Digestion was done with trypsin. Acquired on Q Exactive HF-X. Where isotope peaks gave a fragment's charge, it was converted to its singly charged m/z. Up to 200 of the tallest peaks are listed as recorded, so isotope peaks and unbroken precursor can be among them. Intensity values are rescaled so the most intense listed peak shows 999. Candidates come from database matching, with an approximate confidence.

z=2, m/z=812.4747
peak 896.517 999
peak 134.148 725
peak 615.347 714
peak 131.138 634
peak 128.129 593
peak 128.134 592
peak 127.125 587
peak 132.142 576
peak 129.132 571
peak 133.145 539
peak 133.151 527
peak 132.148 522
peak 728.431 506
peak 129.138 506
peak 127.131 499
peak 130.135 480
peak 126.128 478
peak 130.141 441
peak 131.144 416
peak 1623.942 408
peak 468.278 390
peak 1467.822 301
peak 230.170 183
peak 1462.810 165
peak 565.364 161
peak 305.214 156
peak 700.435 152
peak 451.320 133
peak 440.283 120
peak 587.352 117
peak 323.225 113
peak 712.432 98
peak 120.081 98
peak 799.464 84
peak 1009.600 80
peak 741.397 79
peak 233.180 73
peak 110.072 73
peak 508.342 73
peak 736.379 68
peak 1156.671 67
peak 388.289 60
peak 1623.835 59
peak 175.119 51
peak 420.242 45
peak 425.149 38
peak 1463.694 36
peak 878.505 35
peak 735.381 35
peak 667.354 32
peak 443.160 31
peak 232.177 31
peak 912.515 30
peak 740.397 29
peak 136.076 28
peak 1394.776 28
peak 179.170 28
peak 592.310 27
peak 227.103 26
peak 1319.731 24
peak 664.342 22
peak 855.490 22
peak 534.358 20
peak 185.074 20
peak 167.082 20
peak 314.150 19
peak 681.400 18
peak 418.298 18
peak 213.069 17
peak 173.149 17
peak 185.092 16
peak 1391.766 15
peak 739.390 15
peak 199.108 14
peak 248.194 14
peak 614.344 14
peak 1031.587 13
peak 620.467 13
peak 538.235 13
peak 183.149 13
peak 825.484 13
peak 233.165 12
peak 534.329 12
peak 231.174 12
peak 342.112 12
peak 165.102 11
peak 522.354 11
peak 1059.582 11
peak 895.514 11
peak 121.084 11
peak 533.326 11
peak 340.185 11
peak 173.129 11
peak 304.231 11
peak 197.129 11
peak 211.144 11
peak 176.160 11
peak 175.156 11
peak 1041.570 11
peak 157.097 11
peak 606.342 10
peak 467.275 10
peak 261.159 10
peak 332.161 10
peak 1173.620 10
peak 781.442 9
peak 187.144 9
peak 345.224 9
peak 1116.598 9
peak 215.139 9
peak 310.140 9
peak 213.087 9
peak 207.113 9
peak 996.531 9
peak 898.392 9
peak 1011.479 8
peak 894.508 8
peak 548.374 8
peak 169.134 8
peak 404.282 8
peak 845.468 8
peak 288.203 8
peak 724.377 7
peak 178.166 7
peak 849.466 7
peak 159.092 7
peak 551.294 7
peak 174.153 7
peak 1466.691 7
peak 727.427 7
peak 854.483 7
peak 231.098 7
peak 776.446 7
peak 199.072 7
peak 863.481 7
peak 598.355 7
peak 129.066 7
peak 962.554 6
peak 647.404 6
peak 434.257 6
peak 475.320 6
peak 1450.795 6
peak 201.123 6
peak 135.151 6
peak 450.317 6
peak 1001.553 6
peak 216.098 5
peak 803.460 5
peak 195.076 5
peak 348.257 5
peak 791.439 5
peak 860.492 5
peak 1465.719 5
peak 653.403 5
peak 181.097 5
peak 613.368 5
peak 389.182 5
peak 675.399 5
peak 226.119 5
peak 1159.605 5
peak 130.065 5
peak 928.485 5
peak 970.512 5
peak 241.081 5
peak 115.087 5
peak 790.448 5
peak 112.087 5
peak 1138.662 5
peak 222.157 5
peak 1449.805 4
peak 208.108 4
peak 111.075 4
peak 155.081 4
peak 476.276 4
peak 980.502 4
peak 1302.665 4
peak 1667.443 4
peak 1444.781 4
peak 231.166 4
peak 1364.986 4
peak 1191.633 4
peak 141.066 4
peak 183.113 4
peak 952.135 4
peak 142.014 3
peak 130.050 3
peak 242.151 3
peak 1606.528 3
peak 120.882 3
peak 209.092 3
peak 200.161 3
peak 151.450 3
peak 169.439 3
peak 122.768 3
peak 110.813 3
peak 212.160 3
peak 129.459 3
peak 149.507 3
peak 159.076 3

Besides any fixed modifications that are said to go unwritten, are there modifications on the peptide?
Yes, specifically a TMTpro tag on the N-terminus and a TMTpro tag on K9.

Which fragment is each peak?
451.320 (y1+ +K[+304.2071]); 508.342 (y2+ +G); 565.364 (y3+ +G); 712.432 (y4+ +F); 799.464 (y5+ +S); 896.517 (y6+ +P); 1009.600 (y7+ +I); 1156.671 (y8+ +F); 468.278 (b1+ +[+304.2071]-Y); 615.347 (b2+ +F); 728.431 (b3+ +I); 825.484 (b4+ +P); 912.515 (b5+ +S); 1059.582 (b6+ +F); 1116.598 (b7+ +G); 1173.620 (b8+ +G); 878.505 (y6-H2O+); 1138.662 (y8-H2O+); 894.508 (b5-H2O+); 1041.570 (b6-H2O+); 440.283 (a1+); 587.352 (a2+); 700.435 (a3+); 1031.587 (a6+); 1623.942 (precursor+); 157.097 (int(PS-CO)); 167.082 (int(PS-H2O)); 183.149 (int(IP-CO)); 185.092 (int(PS)); 211.144 (int(IP)); 233.165 (int(FI-CO)); 261.159 (int(FI)); 314.150 (int(PSF-H2O)); 332.161 (int(PSF)); 389.182 (int(PSFG)); 120.081 (Imm-F); 136.076 (Imm-Y); 305.214 (whole tag); 126.128 (tag reporter); 127.125 (tag reporter); 127.131 (tag reporter); 128.129 (tag reporter); 128.134 (tag reporter); 129.132 (tag reporter); 129.138 (tag reporter); 130.135 (tag reporter); 130.141 (tag reporter); 131.138 (tag reporter); 131.144 (tag reporter); 132.142 (tag reporter); 132.148 (tag reporter); 133.145 (tag reporter); 133.151 (tag reporter); 134.148 (tag reporter); 135.151 (tag reporter); 121.084 (Imm-F M+1)

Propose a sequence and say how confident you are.
1. [+304.2071]-YFIPSFGGK[+304.2071] (99%)

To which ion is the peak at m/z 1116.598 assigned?
m/z: 1116.598 | Ion: b7+ | Description: the first 7 residues (YFIPSFG), charge 1+

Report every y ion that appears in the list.
y1, y2, y3, y4, y5, y6, y7 and y8.